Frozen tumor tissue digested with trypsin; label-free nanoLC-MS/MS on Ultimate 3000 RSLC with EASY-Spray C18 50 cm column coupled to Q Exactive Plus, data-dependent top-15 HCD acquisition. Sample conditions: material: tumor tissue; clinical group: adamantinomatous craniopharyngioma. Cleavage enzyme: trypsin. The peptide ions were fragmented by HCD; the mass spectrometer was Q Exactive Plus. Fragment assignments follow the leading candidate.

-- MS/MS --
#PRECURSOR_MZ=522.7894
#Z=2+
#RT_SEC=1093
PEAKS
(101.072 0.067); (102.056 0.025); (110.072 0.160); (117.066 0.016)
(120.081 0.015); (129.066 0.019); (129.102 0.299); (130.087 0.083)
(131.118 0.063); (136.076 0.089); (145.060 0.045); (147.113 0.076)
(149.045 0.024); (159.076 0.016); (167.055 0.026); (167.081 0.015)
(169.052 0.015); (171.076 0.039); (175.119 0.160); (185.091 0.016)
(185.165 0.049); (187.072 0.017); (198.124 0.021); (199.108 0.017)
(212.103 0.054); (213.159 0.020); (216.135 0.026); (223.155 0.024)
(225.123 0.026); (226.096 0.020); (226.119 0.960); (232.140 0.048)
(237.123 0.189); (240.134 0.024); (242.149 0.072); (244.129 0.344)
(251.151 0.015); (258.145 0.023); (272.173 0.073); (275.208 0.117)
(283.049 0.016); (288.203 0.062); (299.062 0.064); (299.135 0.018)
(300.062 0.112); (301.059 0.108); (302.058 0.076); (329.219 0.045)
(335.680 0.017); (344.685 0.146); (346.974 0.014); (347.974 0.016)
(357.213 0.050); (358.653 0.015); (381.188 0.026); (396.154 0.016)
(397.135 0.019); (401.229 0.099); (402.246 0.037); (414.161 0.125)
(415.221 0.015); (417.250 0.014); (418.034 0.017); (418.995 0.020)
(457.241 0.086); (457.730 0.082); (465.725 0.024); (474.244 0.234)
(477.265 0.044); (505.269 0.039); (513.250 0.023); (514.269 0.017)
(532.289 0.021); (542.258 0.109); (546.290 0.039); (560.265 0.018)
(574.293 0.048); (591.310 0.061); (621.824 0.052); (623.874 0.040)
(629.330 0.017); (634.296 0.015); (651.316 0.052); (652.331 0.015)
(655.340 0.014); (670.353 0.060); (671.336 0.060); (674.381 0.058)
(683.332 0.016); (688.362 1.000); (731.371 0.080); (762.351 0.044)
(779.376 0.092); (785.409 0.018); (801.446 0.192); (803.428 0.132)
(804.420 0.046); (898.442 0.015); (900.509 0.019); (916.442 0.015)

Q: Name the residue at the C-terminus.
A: K, lysine.

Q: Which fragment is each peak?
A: 117.07 [a2], 129.10 [y1-H2O], 130.09 [y1-NH3], 145.06 [b2], 147.11 [y1], 185.17 [internal VL-CO], 212.10 [internal PN], 213.16 [internal VL], 216.14 [a3], 226.12 [b3-H2O], 244.13 [b3], 275.21 [y2], 299.14 [internal PNS], 329.22 [a4], 335.68 [y6-H2O 2+], 344.69 [y6 2+], 357.21 [b4], 401.23 [y7 2+], 414.16 [internal PNSD], 477.27 [y4], 514.27 [precursor-NH3 2+], 542.26 [internal PNSDK], 591.31 [y5], 655.34 [b7], 670.35 [y6-H2O], 671.34 [y6-NH3], 688.36 [y6], 801.45 [y7], 900.51 [y8]

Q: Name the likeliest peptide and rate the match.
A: GSVLPNSDKK (prob. 99%)

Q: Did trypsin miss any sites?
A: The sequence shows 1: after K9.

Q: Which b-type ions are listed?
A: b2, b3, b4 and b7.